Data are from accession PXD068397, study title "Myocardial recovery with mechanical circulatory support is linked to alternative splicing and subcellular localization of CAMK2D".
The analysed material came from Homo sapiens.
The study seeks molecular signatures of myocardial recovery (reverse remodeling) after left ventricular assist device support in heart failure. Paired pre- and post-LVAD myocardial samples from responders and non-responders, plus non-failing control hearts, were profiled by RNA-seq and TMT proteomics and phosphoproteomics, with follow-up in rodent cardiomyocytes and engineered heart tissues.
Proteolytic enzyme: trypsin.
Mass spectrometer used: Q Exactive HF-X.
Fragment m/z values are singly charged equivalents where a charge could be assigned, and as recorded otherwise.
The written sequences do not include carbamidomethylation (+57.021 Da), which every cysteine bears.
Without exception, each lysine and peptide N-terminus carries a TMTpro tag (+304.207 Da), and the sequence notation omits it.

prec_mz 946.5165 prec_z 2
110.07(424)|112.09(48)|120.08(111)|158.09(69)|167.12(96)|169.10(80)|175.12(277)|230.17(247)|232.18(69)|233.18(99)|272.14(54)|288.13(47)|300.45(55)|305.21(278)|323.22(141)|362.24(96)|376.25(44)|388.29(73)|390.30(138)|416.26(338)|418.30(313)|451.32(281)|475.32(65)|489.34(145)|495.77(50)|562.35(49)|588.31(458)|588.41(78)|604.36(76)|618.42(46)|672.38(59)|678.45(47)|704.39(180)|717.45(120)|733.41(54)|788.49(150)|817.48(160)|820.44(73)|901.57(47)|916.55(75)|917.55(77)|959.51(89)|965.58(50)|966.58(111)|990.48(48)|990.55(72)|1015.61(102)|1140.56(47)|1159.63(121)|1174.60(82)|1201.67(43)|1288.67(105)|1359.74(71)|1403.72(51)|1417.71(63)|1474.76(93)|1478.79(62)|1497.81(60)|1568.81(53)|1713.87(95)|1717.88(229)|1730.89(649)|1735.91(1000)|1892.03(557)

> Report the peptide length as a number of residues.
Number of residues: 15.

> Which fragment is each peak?
immonium R-NH3 (112.09); y1-NH3 (158.09); y1 (175.12); y2-NH3 (272.14); whole tag (305.21); b1 (362.24); b2 (475.32); b3 (604.36); y6 (672.38); b4 (733.41); b5 (820.44); y9 (959.51); y11 (1159.63); y12 (1288.67); y13 (1417.71); p (1892.03)

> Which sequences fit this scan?
#1 GLEESLGMVAQALNR | 0.99

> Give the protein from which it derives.
Esterase OVCA2 (OVCA2, Q8WZ82), residues 94 to 108.